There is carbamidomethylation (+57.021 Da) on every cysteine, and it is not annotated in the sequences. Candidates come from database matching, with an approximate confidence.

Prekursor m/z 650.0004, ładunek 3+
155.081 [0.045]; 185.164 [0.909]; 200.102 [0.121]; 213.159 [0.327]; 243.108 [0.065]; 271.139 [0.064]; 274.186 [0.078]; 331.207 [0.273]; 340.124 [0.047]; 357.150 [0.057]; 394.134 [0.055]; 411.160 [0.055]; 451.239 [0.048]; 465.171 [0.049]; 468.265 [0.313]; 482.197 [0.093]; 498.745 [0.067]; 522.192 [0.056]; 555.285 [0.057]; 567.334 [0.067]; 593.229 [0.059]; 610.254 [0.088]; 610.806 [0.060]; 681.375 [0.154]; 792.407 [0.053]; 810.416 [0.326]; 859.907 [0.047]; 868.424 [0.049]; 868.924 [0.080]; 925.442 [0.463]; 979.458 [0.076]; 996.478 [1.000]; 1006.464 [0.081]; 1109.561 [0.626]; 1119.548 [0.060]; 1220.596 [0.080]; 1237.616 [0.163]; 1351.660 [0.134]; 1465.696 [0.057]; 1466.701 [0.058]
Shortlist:
1) VIAGAANNQLADENVHGAR[Dimethyl], probability 85%
PTMs: dimethylation on R19 | Share of listed intensity explained: 90% | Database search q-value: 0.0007 | Source protein: Leucine dehydrogenase (Fjoh_2201, A5FHT8) | Protein positions: 294-312 | Taxon: Flavobacterium johnsoniae
Ions assigned:
a2 185.164
internal AGA 200.102
b2 213.159
internal NQ 243.108
internal AGAA 271.139
y2 274.186
y3 331.207
internal NNQ 357.150
y4-NH3 451.239
y4 468.265
y9++ 498.745
y10++ 555.285
y5 567.334
y11-NH3++ 610.806
y6 681.375
y7-H2O 792.407
y7 810.416
y17-NH3++ 859.907
y17++ 868.424
y17++ isotope 868.924
y8 925.442
y9-NH3 979.458
y9 996.478
y10 1109.561
y11-NH3 1220.596
y11 1237.616
y12 1351.660
y13 1465.696
y13 isotope 1466.701

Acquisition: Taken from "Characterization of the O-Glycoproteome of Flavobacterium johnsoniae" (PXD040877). This sample is of Flavobacterium johnsoniae UW101 origin. Experimental condition: strain: UW101; material: soluble fraction; extract: SDS-PAGE gel bands, trypsin digest. Proteolysis: trypsin. Instrument used: Orbitrap Fusion Lumos.